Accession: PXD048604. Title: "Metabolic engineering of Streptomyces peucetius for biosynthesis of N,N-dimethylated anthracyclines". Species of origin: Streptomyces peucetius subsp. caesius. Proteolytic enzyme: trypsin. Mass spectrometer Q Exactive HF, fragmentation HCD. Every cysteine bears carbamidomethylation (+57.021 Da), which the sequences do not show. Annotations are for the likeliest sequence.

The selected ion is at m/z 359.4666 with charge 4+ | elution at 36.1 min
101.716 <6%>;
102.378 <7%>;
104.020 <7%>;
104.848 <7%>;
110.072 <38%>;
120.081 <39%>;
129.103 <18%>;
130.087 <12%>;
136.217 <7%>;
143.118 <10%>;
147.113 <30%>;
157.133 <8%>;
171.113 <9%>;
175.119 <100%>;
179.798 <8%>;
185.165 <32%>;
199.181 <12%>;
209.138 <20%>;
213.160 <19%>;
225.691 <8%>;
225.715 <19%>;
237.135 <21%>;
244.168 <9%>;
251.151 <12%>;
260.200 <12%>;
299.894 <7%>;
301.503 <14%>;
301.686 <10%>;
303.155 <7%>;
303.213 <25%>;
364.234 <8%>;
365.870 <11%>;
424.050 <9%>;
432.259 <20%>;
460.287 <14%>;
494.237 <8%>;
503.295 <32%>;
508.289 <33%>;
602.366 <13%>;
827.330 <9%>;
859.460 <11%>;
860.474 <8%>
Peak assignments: 175.119 y1+, 303.213 y2+, 432.259 y3+, 503.295 y4+, 602.366 y5+, 301.686 y5++, 859.460 y8+, 365.870 y10+++, 199.181 a2+, 364.234 internal LLH, 110.072 Imm-H
Best match: LLLHVAADVAEKR
ID confidence: 0.50
Other contenders: LLIHVAADVAEKR 0.50
I/L variants: identical fragment masses.
Precursor neutral mass: 1433.837 Da